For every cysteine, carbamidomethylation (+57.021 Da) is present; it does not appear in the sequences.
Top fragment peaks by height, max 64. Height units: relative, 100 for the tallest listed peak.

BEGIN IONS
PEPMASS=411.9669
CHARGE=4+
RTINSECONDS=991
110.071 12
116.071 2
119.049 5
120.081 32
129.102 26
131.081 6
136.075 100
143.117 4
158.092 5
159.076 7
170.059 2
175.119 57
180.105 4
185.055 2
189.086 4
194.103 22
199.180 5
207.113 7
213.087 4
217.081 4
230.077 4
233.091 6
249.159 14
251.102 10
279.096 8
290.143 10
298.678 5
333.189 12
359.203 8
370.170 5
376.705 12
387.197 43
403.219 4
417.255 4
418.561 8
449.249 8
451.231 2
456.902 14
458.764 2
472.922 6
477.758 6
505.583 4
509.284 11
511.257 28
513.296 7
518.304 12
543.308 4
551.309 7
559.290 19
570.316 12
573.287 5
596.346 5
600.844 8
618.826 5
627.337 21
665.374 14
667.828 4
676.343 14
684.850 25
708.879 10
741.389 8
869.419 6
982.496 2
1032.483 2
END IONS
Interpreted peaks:
* 175.119 = y1 +R
* 290.143 = y2 +D
* 387.197 = y3 +P
* 194.103 = y3++
* 741.389 = y7
* 449.249 = y8++ +R
* 513.296 = y9++ +K
* 570.316 = y10++ +N
* 627.337 = y11++ +N
* 418.561 = y11+++
* 684.850 = y12++ +D
* 456.902 = y12+++
* 511.257 = y13+++ +Y
* 573.287 = b10++
* 158.092 = y1-NH3
* 370.170 = y3-NH3
* 618.826 = y11-NH3++
* 676.343 = y12-NH3++
* 249.159 = a2
* 213.087 = internal-PD
* 230.077 = internal-DN
* 251.102 = internal-YD-CO
* 279.096 = internal-YD
* 136.075 = immonium Y
Putative peptide: IYDNNKRPSGIPDR - firm, 99%
Theoretical neutral mass: 1643.8380 Da | Precursor error: +0.3 ppm | Cleavages seen: 11 of 13 | Source protein: Immunoglobulin lambda variable 1-51 (IGLV1-51, P01701) | Protein positions: 68-81 | Organism: Homo sapiens | Precursor neutral mass: 1643.838 Da | Residues whose order the peaks leave open: P8-G10

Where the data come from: The biological source of the sample is Homo sapiens. Recorded for this sample: material: urine; clinical group: healthy; extract: protein fraction (ultrafiltration retentate, digested); fraction: fraction 7-9; method: LC-MS/MS, Q Exactive. For these spectra the fragmentation method was HCD.